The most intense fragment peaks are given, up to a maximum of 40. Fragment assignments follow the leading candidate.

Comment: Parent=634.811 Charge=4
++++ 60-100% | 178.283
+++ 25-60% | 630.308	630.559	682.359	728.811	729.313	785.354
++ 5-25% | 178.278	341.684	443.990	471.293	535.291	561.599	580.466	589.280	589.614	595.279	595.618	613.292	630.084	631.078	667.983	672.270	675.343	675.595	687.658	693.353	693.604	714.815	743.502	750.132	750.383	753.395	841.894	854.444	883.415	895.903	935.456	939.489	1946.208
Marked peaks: 535.291 (y5) | 682.359 (y6 +F) | 341.684 (y6 2+) | 753.395 (y7 +A) | 854.444 (y8 +T) | 672.270 (b11 2+) | 728.811 (b12 2+ +I) | 785.354 (b13 2+ +L) | 841.894 (b14 2+ +L) | 561.599 (b14 3+) | 595.279 (b15 3+ +T) | 667.983 (b17 3+ +AF) | 471.293 (y5-CH4SO) | 883.415 (b15-H2O 2+) | 630.308 (parent-H2O 4+) | 630.559 (parent-NH3 4+) | 595.618 (b15 3+ 13C) | 729.313 (b12 2+ 13C)
Peptide: VHEAYHTEM[+15.9949]NDILLTAFGLAM[+15.9949]K (confidence 0.90)
Molecular formula: C112H174N28O35S2 | Calculated mass: 2535.2138 Da | Explained intensity: 53%

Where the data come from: The sample was prepared from Bacillus subtilis subsp. subtilis str. 168. Recorded for this sample: strain: 168; material: cells, soluble proteome; treatment: in-cell crosslinking with DSSO; extract: crosslinked peptides enriched by cation exchange and size exclusion chromatography. Digest: trypsin. Note that the instrument was Orbitrap Fusion Lumos.